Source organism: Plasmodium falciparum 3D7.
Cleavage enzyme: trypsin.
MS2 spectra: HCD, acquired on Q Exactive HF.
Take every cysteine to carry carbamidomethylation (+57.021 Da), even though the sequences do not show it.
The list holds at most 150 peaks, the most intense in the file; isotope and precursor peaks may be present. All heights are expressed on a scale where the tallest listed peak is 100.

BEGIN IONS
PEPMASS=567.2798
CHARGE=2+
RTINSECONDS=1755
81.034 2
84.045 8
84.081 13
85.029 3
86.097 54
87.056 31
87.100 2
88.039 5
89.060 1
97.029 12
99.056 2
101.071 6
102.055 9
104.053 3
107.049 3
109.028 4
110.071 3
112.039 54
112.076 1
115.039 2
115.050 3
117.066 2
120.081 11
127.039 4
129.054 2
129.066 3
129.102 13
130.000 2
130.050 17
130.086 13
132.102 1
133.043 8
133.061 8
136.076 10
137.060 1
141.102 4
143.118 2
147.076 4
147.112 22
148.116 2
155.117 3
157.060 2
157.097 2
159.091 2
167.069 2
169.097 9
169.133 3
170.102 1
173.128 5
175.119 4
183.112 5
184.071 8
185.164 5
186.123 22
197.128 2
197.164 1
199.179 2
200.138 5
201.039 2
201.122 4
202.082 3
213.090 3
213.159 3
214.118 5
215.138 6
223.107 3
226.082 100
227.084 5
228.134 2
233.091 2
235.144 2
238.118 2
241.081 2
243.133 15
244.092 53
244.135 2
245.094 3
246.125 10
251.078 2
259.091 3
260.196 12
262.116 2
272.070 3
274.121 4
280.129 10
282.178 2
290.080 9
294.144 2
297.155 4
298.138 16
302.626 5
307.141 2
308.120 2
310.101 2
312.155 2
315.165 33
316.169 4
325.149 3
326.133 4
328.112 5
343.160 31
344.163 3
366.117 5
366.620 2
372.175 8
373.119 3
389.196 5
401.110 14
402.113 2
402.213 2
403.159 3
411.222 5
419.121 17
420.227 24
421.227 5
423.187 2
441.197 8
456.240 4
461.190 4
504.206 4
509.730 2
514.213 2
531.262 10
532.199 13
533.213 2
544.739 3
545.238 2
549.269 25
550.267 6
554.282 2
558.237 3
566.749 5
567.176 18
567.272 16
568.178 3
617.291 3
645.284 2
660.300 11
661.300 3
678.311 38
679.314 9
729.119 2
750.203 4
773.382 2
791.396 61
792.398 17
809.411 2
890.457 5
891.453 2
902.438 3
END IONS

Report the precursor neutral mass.
Neutral mass = 2 × (m/z − 1.00728) = 1132.545 Da.

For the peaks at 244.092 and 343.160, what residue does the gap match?
The peaks are 99.068 apart, matching valine (V) with residue mass 99.068.

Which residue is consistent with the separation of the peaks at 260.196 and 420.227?
Observed difference: 160.031. Matching residue: cysteine (C) with carbamidomethylation. Residue mass: 160.031.

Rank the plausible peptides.
(+42.01)-SNVLEECIK (99%)

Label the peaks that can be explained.
84.05 -> Imm-E-H2O; 84.08 -> Imm-K-NH3; 86.10 -> Imm-L/I; 87.06 -> Imm-N; 87.10 -> Imm-L/I 13C; 102.06 -> a1; 129.10 -> y1-H2O; 130.05 -> b1; 130.09 -> y1-NH3; 133.04 -> Imm-C(cam); 147.11 -> y1; 148.12 -> y1 13C; 185.16 -> int(VL-CO); 186.12 -> int(NV-CO); 213.16 -> int(VL); 214.12 -> int(NV); 215.14 -> int(LE-CO); 226.08 -> b2-H2O; 227.08 -> b2-H2O 13C; 241.08 -> int(EE-H2O); 243.13 -> int(LE); 244.09 -> b2; 244.14 -> int(LE) 13C; 245.09 -> b2 13C; 246.13 -> int(CI-CO); 259.09 -> int(EE); 260.20 -> y2; 272.07 -> int(EC-H2O); 274.12 -> int(CI); 290.08 -> int(EC); 315.17 -> a3; 316.17 -> a3 13C; 325.15 -> b3-H2O; 326.13 -> b3-NH3; 343.16 -> b3; 344.16 -> b3 13C; 372.18 -> int(LEE); 401.11 -> int(EEC-H2O); 402.11 -> int(EEC-H2O) 13C; 402.21 -> y3-H2O; 419.12 -> int(EEC); 420.23 -> y3; 421.23 -> y3 13C; 456.24 -> b4; 531.26 -> y4-H2O; 549.27 -> y4; 660.30 -> y5-H2O; 661.30 -> y5-H2O 13C; 678.31 -> y5; 679.31 -> y5 13C; 773.38 -> y6-H2O; 791.40 -> y6; 792.40 -> y6 13C; 890.46 -> y7; 891.45 -> y7 13C

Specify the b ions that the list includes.
b1, b2, b3 and b4.

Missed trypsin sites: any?
It has none.

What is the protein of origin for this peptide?
26S proteasome regulatory subunit RPN12, putative (PF3D7_0312300, O77345), residues 2 to 10.

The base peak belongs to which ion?
You are looking at b2-H2O at m/z 226.082, which corresponds to the first 2 residues (SN), charge 1+ after loss of water.